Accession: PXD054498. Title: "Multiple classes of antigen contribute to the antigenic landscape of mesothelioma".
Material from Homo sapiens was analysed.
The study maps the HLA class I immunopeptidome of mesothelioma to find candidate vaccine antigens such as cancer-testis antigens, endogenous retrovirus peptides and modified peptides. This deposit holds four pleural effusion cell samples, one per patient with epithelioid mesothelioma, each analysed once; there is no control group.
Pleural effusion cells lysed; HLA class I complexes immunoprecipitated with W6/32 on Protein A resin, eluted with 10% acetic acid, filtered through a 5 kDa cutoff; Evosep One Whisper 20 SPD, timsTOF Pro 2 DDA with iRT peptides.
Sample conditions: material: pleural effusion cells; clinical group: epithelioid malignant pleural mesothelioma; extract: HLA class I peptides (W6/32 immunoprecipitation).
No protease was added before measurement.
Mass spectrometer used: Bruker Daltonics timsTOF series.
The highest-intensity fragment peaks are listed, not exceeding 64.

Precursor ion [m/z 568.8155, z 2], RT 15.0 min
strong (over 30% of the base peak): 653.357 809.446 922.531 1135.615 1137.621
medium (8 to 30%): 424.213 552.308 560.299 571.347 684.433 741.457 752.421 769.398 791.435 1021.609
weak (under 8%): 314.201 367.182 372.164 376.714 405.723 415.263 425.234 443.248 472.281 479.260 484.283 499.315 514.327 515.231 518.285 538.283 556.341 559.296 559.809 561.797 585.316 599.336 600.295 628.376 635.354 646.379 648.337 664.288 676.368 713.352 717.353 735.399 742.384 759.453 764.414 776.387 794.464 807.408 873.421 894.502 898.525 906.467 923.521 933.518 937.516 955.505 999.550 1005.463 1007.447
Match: DVIGVTKGKGY (confidence 99%)
Monoisotopic mass: 1135.6237 Da; Precursor mass error: -6.4 ppm; Share of listed intensity explained: 51%; Bonds covered: 8 of 10; From protein: Large ribosomal subunit protein uL3 (RPL3, P39023); Residues: 218-228; Organism: Homo sapiens; Order not shown by the fragments: G8-K9, G10-Y11
Peak identities: y8+ 809.446, y9+ 922.531, y6+ 653.357, y7+ 752.421, y5+ 552.308, y4+ 424.213, y8-H2O+ 791.435, y10+ 1021.609, p-NH3++ 560.299, y9+ 13C 923.521, b9+ 898.525, int TKGK 415.263, p-H2O++ 559.809, y7-NH3+ 735.399, y6-H2O+ 635.354, b6+ 585.316, y7++ 376.714